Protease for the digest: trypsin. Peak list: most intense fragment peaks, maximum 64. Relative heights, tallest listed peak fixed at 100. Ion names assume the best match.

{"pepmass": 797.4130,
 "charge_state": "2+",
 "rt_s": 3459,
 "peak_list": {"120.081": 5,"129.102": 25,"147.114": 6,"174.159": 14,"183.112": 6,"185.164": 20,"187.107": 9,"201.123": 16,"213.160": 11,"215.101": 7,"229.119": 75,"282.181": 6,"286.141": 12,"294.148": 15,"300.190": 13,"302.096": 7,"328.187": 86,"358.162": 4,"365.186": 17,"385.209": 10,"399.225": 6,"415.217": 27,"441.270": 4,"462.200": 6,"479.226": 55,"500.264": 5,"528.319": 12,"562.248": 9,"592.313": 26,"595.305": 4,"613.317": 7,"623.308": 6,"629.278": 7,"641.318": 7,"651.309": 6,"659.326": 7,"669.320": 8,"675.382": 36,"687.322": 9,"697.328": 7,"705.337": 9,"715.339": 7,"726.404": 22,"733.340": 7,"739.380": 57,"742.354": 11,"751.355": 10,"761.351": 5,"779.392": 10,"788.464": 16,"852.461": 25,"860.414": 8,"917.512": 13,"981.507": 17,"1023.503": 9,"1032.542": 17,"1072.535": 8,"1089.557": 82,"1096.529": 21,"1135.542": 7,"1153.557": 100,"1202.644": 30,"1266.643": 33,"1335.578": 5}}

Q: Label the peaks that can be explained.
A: {"120.081": "F immonium", "129.102": "y_1-H2O", "147.114": "y_1", "185.164": "int VL-CO", "187.107": "int DV-CO", "201.123": "a_2", "213.160": "int VL", "215.101": "int DV", "229.119": "b_2", "286.141": "int LGD", "294.148": "y_2", "300.190": "a_3", "302.096": "int GDE", "328.187": "b_3", "358.162": "int DEI", "365.186": "y_3", "385.209": "int DVLG", "441.270": "b_4", "462.200": "y_4-NH3", "479.226": "y_4", "592.313": "y_5", "595.305": "b_6-H2O", "613.317": "b_6", "675.382": "y_6-CH4SO", "739.380": "y_6", "742.354": "b_7", "788.464": "y_7-CH4SO", "852.461": "y_7", "917.512": "y_8-CH4SO", "981.507": "y_8", "1032.542": "y_9-CH4SO", "1089.557": "y_10-CH4SO", "1096.529": "y_9", "1135.542": "y_10-H2O", "1153.557": "y_10", "1202.644": "y_11-CH4SO", "1266.643": "y_11"}

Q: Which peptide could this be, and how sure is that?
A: LDVLGDEIFINAM[Oxidation]K
How sure: 99%
Next best: none close

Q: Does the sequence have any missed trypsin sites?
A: Missed sites: 0.

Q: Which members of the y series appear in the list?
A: y1, y2, y3, y4, y5, y6, y7, y8, y9, y10 and y11.